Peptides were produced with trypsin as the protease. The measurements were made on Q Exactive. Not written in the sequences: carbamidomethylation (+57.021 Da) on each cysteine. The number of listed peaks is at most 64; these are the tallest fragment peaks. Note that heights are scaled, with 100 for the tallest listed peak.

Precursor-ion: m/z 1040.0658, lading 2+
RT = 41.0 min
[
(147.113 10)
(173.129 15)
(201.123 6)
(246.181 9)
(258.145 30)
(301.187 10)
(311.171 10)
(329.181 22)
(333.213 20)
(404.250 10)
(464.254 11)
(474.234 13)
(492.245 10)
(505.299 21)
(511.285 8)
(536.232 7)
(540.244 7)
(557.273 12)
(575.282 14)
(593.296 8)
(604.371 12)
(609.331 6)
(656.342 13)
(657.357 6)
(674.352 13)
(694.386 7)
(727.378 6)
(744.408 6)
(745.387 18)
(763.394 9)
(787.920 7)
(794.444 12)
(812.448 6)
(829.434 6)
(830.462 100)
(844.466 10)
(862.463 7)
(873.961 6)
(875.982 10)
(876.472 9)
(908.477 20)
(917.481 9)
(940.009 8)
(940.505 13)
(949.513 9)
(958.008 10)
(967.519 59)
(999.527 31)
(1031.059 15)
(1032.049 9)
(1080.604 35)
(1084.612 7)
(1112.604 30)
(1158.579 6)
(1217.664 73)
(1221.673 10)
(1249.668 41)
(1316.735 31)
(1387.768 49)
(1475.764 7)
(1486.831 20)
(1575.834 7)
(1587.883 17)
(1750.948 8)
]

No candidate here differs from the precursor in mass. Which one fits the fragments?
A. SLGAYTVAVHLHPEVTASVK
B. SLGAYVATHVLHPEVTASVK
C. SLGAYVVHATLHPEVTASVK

Answer: A

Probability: 99%
Fragment annotation:
147.113	y1
173.129	a2
201.123	b2
246.181	y2
258.145	b3
301.187	a4
311.171	b4-18
329.181	b4
333.213	y3
404.250	y4
464.254	a5
474.234	b5-18
492.245	b5
505.299	y5
575.282	b6-18
593.296	b6
604.371	y6
609.331	y11(2+)
674.352	b7-18
694.386	y13(2+)
745.387	b8-18
763.394	b8
787.920	b15(2+)
794.444	y15(2+)
812.448	y8-18
829.434	b16-18(2+)
830.462	y8
844.466	b9-18
862.463	b9
873.961	b17(2+)
875.982	y16(2+)
908.477	b18-18(2+)
917.481	b18(2+)
940.009	y18(2+)
940.505	y18(2+) 13C
949.513	y9-18
958.008	b19-18(2+)
967.519	y9
999.527	b10
1031.059	p-18(2+)
1080.604	y10
1084.612	a11
1112.604	b11
1217.664	y11
1221.673	a12
1249.668	b12
1316.735	y12
1387.768	y13
1475.764	b14
1486.831	y14
1587.883	y15
1750.948	y16